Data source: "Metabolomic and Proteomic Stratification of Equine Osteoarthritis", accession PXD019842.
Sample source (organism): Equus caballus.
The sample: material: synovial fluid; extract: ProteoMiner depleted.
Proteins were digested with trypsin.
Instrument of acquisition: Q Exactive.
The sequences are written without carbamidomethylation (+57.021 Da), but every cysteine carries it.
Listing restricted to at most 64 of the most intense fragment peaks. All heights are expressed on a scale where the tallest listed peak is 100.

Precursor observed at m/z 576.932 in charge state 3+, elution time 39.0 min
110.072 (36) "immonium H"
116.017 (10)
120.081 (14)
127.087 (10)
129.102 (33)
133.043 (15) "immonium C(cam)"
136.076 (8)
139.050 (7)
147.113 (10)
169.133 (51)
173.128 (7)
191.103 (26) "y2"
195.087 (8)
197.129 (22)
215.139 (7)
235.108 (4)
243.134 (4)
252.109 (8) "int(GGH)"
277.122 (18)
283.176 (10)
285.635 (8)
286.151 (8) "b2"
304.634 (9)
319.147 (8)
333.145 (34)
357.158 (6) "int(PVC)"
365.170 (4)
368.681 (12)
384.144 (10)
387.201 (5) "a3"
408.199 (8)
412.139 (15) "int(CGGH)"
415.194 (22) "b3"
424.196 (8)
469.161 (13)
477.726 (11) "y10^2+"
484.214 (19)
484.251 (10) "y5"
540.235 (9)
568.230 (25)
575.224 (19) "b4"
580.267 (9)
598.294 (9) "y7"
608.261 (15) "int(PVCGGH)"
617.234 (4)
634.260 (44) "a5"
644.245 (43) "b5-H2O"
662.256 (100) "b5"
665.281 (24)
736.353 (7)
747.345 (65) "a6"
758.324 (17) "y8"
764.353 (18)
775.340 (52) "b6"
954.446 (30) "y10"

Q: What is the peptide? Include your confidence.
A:
1. REECSIPVCGGHGVTA [0.99]

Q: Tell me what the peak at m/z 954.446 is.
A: The peak at m/z 954.446 comes from y10, that is, the last 10 residues (PVCGGHGVTA), charge 1+.